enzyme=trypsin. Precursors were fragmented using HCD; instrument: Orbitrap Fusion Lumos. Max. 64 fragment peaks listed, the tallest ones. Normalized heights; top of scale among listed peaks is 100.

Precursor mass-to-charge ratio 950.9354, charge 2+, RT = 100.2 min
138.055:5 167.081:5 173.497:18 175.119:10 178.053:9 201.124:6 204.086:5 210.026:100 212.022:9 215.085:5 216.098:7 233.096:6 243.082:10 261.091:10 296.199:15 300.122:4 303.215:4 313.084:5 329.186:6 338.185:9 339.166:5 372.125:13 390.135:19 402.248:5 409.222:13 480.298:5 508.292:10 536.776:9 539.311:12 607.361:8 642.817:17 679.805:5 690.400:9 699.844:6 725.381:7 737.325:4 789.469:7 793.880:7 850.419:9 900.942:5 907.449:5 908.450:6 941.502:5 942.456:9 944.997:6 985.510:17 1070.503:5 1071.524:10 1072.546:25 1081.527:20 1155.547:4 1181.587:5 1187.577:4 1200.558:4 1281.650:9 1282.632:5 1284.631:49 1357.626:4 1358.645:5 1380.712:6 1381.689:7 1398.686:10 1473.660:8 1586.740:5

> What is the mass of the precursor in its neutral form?
The neutral mass is 1899.856 Da, from (m/z − 1.00728) × 2.

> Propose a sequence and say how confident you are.
  EMELNPDSPYWHQVR, very strong

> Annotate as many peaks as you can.
175.119 (y1), 402.248 (y3), 539.311 (y4), 725.381 (y5), 985.510 (y7), 1072.546 (y8), 536.776 (y8++), 1187.577 (y9), 1284.631 (y10), 642.817 (y10++), 1398.686 (y11), 699.844 (y11++), 261.091 (b2), 390.135 (b3), 243.082 (b2-H2O), 372.125 (b3-H2O), 233.096 (a2), 300.122 (int(PDS))

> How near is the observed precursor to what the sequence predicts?
Calc. m/z 950.9360, error -0.6 ppm.

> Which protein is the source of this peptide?
Putative phospholipase B-like 2 (Plbd2, Q3TCN2), residues 174 to 188.